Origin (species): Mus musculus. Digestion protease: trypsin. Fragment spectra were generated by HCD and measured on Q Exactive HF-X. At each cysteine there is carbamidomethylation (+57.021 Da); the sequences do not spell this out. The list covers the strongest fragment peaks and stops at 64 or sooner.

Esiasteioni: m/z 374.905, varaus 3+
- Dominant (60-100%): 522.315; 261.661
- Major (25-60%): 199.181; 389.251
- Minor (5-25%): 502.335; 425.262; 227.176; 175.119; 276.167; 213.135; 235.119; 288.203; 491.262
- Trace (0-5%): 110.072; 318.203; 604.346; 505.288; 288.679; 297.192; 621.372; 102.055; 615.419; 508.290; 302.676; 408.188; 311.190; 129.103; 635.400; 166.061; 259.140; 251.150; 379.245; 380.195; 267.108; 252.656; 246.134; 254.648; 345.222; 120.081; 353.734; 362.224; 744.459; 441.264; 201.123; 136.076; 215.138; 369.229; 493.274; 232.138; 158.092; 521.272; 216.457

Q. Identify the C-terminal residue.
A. Arginine (R)

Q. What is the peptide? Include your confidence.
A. KLHELIITR, high

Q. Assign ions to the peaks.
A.
- y3, 389.251
- y4, 502.335
- y1, 175.119
- y2, 276.167
- b4-NH3, 491.262
- immonium H, 110.072
- b5-NH3, 604.346
- b5, 621.372
- immonium E, 102.055
- y5, 615.419
- b4, 508.290
- b5-NH3^2, 302.676
- b5^2, 311.190
- y2-NH3, 259.140
- b3, 379.245
- LHE internal, 380.195
- b4-NH3^2, 246.134
- b4^2, 254.648
- y6, 744.459
- y7^2, 441.264
- p-NH3^3, 369.229
- LHEL internal, 493.274
- y1-NH3, 158.092

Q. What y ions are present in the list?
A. y1, y2, y3, y4, y5, y6 and y7.

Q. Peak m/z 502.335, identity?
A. The peak at m/z 502.335 is assigned to y4, which represents the last 4 residues (IITR), charge 1+.

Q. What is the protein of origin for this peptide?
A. Calpain-1 catalytic subunit (Capn1, O35350), residues 653 to 661.